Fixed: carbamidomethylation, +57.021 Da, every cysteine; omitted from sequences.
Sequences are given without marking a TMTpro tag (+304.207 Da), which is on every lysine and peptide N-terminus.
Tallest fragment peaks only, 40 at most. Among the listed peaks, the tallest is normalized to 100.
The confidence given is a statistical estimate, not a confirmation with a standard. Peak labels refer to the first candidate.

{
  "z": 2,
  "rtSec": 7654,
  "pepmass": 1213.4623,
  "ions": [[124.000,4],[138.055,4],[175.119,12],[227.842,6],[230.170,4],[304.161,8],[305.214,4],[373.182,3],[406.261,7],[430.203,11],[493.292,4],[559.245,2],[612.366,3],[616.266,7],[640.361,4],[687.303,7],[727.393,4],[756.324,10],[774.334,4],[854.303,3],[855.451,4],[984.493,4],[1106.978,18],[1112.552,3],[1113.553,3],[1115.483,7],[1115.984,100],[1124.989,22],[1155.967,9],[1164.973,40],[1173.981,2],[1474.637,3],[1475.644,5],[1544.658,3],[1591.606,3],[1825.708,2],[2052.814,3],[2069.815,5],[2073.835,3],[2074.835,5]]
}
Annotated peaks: y1 175.119, y2 304.161, b1 406.261, b2 493.292, b3 640.361, b4 727.393, b5 855.451, b6 984.493, b7 1112.552, b10 1474.637, y3-H3PO4 373.182, y4-H3PO4 430.203, y5-H3PO4 559.245, y6-H3PO4 616.266, y7-H3PO4 687.303, y8-H3PO4 854.303, a3 612.366, whole tag 305.214, b7 13C 1113.553, b10 13C 1475.644
Shortlist:
* TSFSQEQSCDS[Phospho]AGEGS[Phospho]ER (0.70)
* TSFSQEQS[Phospho]CDSAGEGS[Phospho]ER (0.25)
The fragments leave the site open.
Species: Homo sapiens

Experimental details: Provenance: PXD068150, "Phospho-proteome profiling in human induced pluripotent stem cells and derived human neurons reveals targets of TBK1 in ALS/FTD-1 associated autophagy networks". Sample organism: Homo sapiens. Conditions of this sample: method: TMTpro 18-plex, Orbitrap HCD MS2. Digestion enzyme: trypsin. Fragmentation = HCD.